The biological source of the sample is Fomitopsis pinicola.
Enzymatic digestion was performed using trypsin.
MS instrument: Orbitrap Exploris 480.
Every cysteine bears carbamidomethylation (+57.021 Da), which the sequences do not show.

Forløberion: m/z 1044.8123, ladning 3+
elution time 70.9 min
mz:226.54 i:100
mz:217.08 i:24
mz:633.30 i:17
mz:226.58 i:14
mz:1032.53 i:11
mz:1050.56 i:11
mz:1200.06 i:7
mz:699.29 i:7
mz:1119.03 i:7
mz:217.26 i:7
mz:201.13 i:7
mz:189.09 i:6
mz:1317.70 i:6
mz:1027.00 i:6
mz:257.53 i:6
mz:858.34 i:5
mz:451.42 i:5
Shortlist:
#1 SELSDTTYNAYLENSQHFGQITPGNSMK, low
Matched peaks: a(2) (189.09); b(2) (217.08); y(6) (633.30); y(10) (1032.53); b(21)^2 (1200.06)